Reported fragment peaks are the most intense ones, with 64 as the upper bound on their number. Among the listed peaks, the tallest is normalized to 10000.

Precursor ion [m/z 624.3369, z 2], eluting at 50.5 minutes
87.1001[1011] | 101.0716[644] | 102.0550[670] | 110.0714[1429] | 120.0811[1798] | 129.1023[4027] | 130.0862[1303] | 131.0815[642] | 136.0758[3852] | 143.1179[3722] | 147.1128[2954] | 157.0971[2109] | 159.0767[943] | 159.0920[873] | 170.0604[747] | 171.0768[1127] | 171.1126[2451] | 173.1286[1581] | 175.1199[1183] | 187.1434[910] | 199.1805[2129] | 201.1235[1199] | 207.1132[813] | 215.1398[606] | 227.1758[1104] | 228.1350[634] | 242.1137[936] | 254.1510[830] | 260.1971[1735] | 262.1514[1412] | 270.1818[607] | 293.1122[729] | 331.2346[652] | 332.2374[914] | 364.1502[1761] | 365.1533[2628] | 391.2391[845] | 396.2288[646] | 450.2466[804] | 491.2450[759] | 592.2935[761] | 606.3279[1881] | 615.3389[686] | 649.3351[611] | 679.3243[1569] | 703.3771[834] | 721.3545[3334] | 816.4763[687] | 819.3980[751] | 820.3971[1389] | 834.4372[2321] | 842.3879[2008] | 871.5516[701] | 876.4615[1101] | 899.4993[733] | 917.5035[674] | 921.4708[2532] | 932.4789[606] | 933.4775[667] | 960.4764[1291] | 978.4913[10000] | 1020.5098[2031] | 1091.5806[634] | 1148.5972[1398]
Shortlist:
* VGIGSIDNTMLK | 99%
Molecular formula: C53H94N14O18S
Calculated mass: 1246.6591 Da
Bonds covered: 10 of 11
Residues whose order the peaks leave open: N8-T9
Fragment ions:
147.1128 y1
260.1971 y2
391.2391 y3
606.3279 y5
721.3545 y6
834.4372 y7
921.4708 y8
978.4913 y9
1091.5806 y10
1148.5972 y11
157.0971 b2
270.1818 b3
130.0862 y1-NH3
960.4764 y9-H2O
129.1023 a2
143.1179 internal GI-CO
171.1126 internal GI
173.1286 internal SI-CO
201.1235 internal SI
228.1350 internal GIG
Looks chimeric with: KFQELGITIYSTGGTEK, charge 3, m/z 624.66; its peaks: y5 491.2450, y6 592.2935, y7 679.3243, b6 703.3771, y8 842.3879, b8 917.5035

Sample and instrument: Sample origin: Maribacter sp. MAR_2009_72. Sample details: strain: MAR_2009_72 (DSM 29384); material: cells; medium: HaHa_100V with 0.3 g/L casamino acids; treatment: galactose; dose: 2 g/L; time: harvest at OD600 0.25. Protease used: trypsin. Peptides were fragmented with HCD and the spectra were recorded on Q Exactive HF.